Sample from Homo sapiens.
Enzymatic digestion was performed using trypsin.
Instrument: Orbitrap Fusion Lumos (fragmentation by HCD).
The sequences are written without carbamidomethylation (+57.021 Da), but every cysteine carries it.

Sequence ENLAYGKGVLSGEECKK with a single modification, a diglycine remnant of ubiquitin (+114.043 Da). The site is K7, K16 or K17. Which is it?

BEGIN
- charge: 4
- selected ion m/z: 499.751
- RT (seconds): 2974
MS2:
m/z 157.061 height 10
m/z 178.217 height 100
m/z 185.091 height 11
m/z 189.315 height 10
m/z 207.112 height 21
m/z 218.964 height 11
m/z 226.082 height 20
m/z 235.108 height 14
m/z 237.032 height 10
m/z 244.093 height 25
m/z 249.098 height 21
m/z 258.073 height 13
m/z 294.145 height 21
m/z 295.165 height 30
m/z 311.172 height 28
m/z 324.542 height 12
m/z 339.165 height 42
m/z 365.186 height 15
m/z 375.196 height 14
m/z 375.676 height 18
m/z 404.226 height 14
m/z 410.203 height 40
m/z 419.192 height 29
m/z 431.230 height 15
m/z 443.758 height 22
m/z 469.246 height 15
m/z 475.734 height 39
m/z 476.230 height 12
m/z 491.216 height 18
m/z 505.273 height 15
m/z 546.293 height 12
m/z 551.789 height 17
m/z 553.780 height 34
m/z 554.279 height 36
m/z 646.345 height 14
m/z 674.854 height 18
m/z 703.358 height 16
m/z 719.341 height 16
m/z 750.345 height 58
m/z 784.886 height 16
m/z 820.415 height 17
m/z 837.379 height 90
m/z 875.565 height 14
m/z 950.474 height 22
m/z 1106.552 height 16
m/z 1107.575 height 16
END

Position of the modification: K7. Written out: ENLAYGK(+114.04)GVLSGEECKK. Judged by y8++ at 475.734, y6 at 750.345 and y7 at 837.379, the fit is to K7 and not to K16. What is seen for y8++ at 475.734, y6 at 750.345 and y7 at 837.379 fits K7 and does not fit K17.

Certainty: 99%
Peak annotations:
207.11	int AY-CO
226.08	b2-H2O
235.11	int AY
244.09	b2
339.17	b3-H2O
375.68	y6++
410.20	b4-H2O
419.19	y7++
469.25	y12+++
475.73	y8++
553.78	y10++
554.28	y10++ 13C
674.85	y11++
703.36	y12++
750.35	y6
784.89	y13++
820.42	y14++
837.38	y7
1106.55	y10